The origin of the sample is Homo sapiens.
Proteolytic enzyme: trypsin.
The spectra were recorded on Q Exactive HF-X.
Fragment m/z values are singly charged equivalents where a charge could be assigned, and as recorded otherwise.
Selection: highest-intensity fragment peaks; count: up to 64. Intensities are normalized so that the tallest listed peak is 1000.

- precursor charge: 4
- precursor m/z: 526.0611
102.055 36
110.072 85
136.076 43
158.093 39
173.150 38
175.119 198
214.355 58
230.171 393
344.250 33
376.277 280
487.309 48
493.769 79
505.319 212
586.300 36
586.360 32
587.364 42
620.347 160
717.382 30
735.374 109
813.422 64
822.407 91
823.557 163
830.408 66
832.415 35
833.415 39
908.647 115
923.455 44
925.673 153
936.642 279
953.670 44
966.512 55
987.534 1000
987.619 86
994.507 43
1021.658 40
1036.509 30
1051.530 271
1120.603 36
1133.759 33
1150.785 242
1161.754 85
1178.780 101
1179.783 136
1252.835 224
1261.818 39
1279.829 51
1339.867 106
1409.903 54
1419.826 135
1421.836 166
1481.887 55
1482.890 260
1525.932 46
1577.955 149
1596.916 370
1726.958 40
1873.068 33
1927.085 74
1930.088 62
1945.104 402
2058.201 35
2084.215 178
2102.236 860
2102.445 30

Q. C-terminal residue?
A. K = lysine.

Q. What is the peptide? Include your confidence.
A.
  (+229.16)-RPK(+229.16)LPQTSDDEK(+229.16) (confidence 0.99)

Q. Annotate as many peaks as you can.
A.
230.17: tag ion
1596.92: b10
376.28: y1
936.64: b4-NH3
1150.79: a6
505.32: y2
823.56: b3-NH3
620.35: y3
925.67: a4
1179.78: b6 13C
735.37: y4
1178.78: b6
822.41: y5
1161.75: b6-NH3
1481.89: b9
1279.83: b7
487.31: y2-H2O
923.46: y6
953.67: b4
1261.82: b7-H2O
102.06: E immonium

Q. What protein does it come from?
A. SRA stem-loop-interacting RNA-binding protein, mitochondrial (SLIRP, Q9GZT3), residues 95 to 106.

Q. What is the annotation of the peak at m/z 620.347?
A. What appears at m/z 620.347 is y3, namely the last 3 residues (DEK), charge 1+.